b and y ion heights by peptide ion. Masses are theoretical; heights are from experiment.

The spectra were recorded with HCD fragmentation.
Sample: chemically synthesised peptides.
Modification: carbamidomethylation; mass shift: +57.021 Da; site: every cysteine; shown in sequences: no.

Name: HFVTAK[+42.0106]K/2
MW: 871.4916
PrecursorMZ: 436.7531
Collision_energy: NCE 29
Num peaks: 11
147.113 569 y1
285.135 789 b2
317.218 500 y2
384.203 80 b3
388.255 310 y3
485.251 80 b4
489.303 410 y4
556.288 190 b5
588.372 999 y5
726.393 190 b6
735.440 949 y6

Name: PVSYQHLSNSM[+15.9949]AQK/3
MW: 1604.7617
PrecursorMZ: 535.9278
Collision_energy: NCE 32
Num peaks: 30
147.113 250 y1
197.128 509 b2
275.171 80 y2
284.160 110 b3
346.208 110 y3
356.674 420 b6^2+
413.216 70 b7^2+
447.224 40 b4
447.721 30 y8^2+
456.732 40 b8^2+
493.244 50 y4
513.754 50 b9^2+
516.251 290 y9^2+
557.270 120 b10^2+
575.282 190 b5
580.276 160 y5
630.788 60 b11^2+
661.812 60 y11^2+
666.306 40 b12^2+
694.319 150 y6
705.328 999 y12^2+
712.341 210 b6
754.862 390 y13^2+
781.351 619 y7
894.435 300 y8
912.457 10 b8
1026.500 10 b9
1031.494 180 y9
1113.532 10 b10
1159.552 30 y10

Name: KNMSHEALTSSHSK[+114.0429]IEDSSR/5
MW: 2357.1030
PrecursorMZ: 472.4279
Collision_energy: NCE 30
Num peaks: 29
175.095 30 y3^2+
175.119 130 y1
232.609 20 y4^2+
243.145 30 b2
262.151 270 y2
299.642 130 b5^2+
349.183 829 y3
364.163 250 b6^2+
399.682 280 b7^2+
441.875 30 b12^3+
456.224 190 b8^2+
461.218 150 b4
464.210 999 y4
470.886 40 b13^3+
474.741 40 y7^2+
506.748 80 b9^2+
518.257 60 y8^2+
551.599 60 b14^3+
586.786 80 y9^2+
593.253 460 y5
598.277 130 b5
630.302 70 y10^2+
662.309 40 b12^2+
673.818 70 y11^2+
705.825 90 b13^2+
706.337 230 y6
724.342 180 y12^2+
780.884 40 y13^2+
798.356 50 b7

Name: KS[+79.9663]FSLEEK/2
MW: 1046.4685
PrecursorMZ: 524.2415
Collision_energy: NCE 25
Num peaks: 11
147.113 368 y1
276.155 999 y2
296.101 131 b2
405.198 131 y3
518.282 79 y4
605.314 197 y5
643.285 53 b5
752.383 552 y6
772.328 434 b6
901.370 250 b7
919.381 631 y7

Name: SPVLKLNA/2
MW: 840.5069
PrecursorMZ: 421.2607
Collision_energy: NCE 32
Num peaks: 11
185.092 679 b2
204.098 140 y2
284.160 270 b3
317.182 160 y3
377.745 969 y7^2+
397.245 90 b4
445.277 440 y4
558.361 999 y5
638.424 130 b6
657.429 589 y6
754.482 60 y7